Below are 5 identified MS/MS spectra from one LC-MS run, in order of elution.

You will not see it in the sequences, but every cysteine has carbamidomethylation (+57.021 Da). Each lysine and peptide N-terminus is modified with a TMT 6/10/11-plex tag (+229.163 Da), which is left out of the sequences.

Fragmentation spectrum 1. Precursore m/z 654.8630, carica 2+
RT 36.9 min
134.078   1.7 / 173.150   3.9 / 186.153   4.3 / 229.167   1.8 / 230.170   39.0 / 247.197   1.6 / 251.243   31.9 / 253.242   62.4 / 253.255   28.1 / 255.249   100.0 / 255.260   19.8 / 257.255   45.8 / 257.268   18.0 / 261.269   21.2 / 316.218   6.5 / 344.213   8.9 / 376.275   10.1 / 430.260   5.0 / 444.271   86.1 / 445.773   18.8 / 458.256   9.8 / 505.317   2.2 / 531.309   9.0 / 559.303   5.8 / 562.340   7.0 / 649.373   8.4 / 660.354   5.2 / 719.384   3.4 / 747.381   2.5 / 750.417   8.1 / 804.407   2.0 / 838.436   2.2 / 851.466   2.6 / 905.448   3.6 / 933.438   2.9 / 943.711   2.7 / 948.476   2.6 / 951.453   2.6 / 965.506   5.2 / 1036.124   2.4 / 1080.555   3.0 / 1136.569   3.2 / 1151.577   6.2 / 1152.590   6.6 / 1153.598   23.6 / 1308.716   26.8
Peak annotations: whole tag (230.17), prec (1308.72), y1 (376.28), b2 (458.26), a3 (531.31), b1 (344.21), y4 (649.37), y5 (750.42), y3 (562.34), a1 (316.22), b3 (559.30), y7 (965.51), b4 (660.35), a2 (430.26), a7 (905.45), a5 (719.38), b7 (933.44), y7-NH3 (948.48), y6 (851.47), b5 (747.38), y2 (505.32), b6 (804.41)
Matches:
1. NNTTSGEK, 99%
Modifications: only the fixed ones | Chemical formula: C48[13C]8H95N13[15N]2O20 | Matched intensity: 26% | Protein: Bifunctional glutamate/proline--tRNA ligase (A0A3Q2GC26)

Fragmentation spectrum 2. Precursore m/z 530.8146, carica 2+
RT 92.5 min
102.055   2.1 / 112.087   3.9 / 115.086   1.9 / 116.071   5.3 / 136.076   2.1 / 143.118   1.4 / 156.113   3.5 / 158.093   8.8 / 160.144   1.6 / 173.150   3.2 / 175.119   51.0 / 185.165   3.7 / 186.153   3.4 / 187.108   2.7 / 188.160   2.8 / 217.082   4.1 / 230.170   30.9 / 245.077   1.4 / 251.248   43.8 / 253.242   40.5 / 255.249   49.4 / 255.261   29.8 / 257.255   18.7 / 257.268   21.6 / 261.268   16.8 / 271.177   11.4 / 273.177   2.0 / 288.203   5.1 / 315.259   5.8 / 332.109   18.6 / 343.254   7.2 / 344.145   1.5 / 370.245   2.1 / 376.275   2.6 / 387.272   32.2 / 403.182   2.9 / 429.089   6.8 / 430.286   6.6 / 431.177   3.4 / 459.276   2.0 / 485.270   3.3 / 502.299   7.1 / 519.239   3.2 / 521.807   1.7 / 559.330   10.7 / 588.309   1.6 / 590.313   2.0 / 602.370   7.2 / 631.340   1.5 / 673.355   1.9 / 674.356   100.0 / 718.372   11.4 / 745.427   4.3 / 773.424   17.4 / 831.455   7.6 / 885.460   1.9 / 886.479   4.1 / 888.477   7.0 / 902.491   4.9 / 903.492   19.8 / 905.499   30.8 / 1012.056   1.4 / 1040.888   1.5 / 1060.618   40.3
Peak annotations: b4 (674.36), y1 (175.12), prec (1060.62), y3 (387.27), whole tag (230.17), int(SED) (332.11), b5 (773.42), y2-NH3 (271.18), y6 (718.37), b3 (559.33), y1-NH3 (158.09), b1 (343.25), y4 (502.30), b2 (430.29), a1 (315.26), y2 (288.20), a5 (745.43), immonium R-NH3 (112.09), int(SEDV) (431.18), y4-NH3 (485.27), y3-NH3 (370.25), immonium E (102.06), prec-H2O^2 (521.81), int(EDV) (344.15), y5 (631.34)
Matches:
1. LSEDVLR, 95%
Modifications: only the fixed ones | Chemical formula: C43[13C]4H82N11[15N]O15 | Matched intensity: 51%

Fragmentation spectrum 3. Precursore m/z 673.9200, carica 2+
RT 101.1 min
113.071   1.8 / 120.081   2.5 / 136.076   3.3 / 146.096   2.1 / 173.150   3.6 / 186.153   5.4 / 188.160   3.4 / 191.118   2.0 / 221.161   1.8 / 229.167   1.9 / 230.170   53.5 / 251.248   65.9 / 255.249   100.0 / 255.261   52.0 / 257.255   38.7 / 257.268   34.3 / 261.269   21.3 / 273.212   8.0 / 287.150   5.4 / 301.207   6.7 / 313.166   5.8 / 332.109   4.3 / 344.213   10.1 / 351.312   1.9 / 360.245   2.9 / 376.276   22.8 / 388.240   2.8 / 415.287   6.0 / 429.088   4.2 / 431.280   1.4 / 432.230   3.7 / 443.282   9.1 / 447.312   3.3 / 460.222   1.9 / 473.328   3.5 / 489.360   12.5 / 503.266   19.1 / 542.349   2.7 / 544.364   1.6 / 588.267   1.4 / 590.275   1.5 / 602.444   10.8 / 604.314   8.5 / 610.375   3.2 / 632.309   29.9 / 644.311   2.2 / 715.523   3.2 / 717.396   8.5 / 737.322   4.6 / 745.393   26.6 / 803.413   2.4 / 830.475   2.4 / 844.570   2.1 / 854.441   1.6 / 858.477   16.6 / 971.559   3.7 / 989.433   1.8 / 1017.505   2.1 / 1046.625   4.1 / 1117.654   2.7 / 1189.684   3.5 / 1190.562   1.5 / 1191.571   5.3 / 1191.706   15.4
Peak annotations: whole tag (230.17), b4 (632.31), b5 (745.39), y1 (376.28), b3 (503.27), b6 (858.48), y2 (489.36), y3 (602.44), a4 (604.31), a5 (717.40), a1 (273.21), b1 (301.21), int(SDE) (332.11), y7 (1046.63), b7 (971.56), y4 (715.52), a2 (360.25), b2 (388.24), y5 (844.57)
Matches:
1. ASDEIIIK, 99%
Modifications: only the fixed ones | Chemical formula: C55[13C]8H109N11[15N]2O18 | Matched intensity: 35% | Protein: Leucine--tRNA ligase, cytoplasmic (A0A3Q2D199)

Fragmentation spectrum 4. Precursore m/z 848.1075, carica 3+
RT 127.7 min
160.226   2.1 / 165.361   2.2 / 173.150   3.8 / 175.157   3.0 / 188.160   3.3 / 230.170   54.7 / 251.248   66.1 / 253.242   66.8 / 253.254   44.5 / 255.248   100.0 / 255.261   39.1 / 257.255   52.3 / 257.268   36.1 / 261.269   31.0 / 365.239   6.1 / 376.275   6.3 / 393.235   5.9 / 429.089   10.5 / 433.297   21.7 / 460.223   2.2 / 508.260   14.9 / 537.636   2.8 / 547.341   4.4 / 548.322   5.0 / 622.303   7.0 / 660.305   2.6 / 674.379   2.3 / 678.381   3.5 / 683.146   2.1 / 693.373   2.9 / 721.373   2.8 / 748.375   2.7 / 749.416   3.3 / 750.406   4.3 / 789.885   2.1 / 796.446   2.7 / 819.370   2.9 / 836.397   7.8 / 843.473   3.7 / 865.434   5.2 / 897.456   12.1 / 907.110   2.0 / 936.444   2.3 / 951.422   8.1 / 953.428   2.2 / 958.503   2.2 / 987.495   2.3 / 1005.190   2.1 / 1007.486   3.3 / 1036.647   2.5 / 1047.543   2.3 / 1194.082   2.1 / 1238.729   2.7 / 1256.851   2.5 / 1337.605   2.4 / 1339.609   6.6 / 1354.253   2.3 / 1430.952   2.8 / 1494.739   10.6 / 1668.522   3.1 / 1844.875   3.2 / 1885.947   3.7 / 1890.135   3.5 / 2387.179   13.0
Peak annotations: whole tag (230.17), y2 (433.30), b2 (508.26), b12^2 (897.46), b9 (1494.74), b6 (951.42), b5 (836.40), b3 (622.30), y1 (376.28), a1 (365.24), b1 (393.24), y3 (547.34), y4 (678.38), y5 (749.42), a4 (693.37), b5-NH3 (819.37), b4 (721.37), y11^2 (796.45)
Matches:
1. YDNVDDAKDALDAMNGK, 99%
Modifications: only the fixed ones | Chemical formula: C100[13C]12H179N24[15N]3O37S | Matched intensity: 24%

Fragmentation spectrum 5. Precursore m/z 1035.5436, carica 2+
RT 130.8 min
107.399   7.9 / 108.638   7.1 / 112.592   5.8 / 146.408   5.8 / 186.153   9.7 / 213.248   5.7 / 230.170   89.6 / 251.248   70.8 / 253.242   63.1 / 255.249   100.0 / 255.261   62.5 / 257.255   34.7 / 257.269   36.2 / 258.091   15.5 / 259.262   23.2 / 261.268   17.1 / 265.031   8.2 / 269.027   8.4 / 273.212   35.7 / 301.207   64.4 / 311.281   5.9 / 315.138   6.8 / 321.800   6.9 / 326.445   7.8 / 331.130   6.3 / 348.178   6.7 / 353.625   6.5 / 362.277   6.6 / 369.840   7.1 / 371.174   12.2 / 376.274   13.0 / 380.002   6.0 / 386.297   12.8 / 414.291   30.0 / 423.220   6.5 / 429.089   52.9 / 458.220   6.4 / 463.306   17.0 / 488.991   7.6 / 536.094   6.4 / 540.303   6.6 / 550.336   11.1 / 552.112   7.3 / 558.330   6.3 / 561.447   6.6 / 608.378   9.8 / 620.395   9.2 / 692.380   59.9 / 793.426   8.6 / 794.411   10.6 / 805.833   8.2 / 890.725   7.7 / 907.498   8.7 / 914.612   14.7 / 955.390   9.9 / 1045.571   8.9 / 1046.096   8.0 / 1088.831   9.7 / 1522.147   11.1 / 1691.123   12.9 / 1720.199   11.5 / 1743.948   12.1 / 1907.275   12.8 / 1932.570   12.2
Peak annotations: whole tag (230.17), b1 (301.21), b4 (692.38), a1 (273.21), b2 (414.29), y2 (463.31), y1 (376.27), a2 (386.30), int(PCI) (371.17), y3 (550.34), y5 (794.41), y6 (907.50), b5 (793.43)
Matches:
1. AIYDTPCILEDSSK, 99%
Modifications: only the fixed ones | Chemical formula: C85[13C]8H150N18[15N]2O30S | Matched intensity: 31%

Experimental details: Taxon: Cyprinodon variegatus. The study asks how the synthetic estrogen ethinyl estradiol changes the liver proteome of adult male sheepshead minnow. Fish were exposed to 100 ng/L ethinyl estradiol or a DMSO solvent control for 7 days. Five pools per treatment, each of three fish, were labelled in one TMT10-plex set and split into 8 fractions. Sample details: run type: fraction series; material: liver; sex: male; TMT mix: 5 ethinyl estradiol 100 ng/L pools and 5 solvent control (DMSO) pools; time: 7 days exposure. Proteolytic enzyme: trypsin. Spectra from LTQ Orbitrap Elite.